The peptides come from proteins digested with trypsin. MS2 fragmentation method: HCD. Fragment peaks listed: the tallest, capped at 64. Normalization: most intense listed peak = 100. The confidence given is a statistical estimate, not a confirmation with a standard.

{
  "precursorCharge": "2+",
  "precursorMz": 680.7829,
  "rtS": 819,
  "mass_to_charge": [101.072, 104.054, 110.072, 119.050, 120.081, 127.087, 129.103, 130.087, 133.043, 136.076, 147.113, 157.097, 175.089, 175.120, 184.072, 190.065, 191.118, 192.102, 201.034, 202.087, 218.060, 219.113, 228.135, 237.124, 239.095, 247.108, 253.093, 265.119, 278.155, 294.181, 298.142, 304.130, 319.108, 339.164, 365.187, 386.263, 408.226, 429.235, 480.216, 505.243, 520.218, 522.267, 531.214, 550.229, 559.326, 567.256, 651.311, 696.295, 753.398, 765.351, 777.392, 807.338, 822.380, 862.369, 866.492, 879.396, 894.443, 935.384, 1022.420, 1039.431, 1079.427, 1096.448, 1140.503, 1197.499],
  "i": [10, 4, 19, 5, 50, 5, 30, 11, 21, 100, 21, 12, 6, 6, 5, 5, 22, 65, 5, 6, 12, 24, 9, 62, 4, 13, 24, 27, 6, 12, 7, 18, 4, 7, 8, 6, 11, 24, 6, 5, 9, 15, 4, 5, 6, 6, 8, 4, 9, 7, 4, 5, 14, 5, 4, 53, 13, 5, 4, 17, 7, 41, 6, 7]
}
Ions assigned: 147.113 (y1 +K), 294.181 (y2 +F), 408.226 (y3 +N), 522.267 (y4 +N), 651.311 (y5 +E), 765.351 (y6 +N), 822.380 (y7 +G), 879.396 (y8 +G), 1039.431 (y9 +C(cam)), 520.218 (y9^2+), 1096.448 (y10 +G), 1197.499 (y11 +T), 265.119 (b2 +YT), 129.103 (y1-H2O), 130.087 (y1-NH3), 505.243 (y4-NH3), 862.369 (y8-NH3), 1079.427 (y10-NH3), 247.108 (b2-H2O), 304.130 (b3-H2O), 237.124 (a2), 190.065 (internal GC(cam)-CO), 218.060 (internal GC(cam)), 319.108 (internal TGC(cam)), 120.081 (immonium F), 133.043 (immonium C(cam)), 136.076 (immonium Y)
Possible sequences:
  YTGC(cam)GGNENNFK | high
Chemical formula: C56H81N17O21S
Calculated mass: 1359.5514 Da
Precursor mass error: -0.1 ppm
Explained intensity: 61%
Cleavages seen: 11 of 11
Measured neutral mass: 1359.551 Da
Order not shown by the fragments: none